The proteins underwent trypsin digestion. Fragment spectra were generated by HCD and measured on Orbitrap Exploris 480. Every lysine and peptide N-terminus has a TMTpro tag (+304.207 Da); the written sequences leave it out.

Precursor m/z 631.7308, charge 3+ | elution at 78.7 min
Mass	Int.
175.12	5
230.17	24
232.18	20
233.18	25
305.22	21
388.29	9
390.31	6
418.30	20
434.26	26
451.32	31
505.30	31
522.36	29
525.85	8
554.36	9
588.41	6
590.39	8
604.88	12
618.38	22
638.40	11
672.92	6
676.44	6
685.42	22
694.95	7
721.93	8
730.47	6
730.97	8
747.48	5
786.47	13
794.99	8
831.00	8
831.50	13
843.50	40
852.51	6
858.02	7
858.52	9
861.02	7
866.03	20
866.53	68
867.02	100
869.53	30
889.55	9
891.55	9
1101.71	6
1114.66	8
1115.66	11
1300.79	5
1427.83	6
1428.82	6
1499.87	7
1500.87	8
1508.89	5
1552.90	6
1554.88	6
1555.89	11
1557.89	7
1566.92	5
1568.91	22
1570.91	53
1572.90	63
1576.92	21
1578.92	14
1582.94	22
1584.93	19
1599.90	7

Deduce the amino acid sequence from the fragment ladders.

Precursor at m/z 631.7308 and 3+, hence neutral mass 1892.171 Da.

y series read C-terminus first; origin at water plus a proton (19.018):
y1 451.32: +432.30 = K(+304.21)
y2 522.36: +71.04 = A
y3 685.42: +163.06 = Y
y4 786.47: +101.05 = T
y5 843.50: +57.03 = G
Remainder from the last y ion to MH+: 1049.68 = a gap, left open

The b series goes from the N-terminus, and its starting value is a proton (1.007):
b1 434.26: +433.25 = E with the terminal +304.21
b2 505.30: +71.04 = A
b3 618.38: +113.08 = L/I

b 618.38 plus y 843.50 differs from the neutral mass plus two protons by 432.31 = K(+304.21)

Peptide matched to the spectrum: EAIKGTYAK, computed mass 1892.155 Da. The mass differences alone cannot distinguish L from I.

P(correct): 0.99
Annotation:
y1 451.32
y2 522.36
y3 685.42
y4 786.47
y5 843.50
y6^2 638.40
y7^2 694.95
y8^2 730.47
b1 434.26
b2 505.30
b3 618.38
b4^2 525.85
b5^2 554.36
b6^2 604.88
b8^2 721.93
a3 590.39
cleaved tag 305.22
y8^2+i 730.97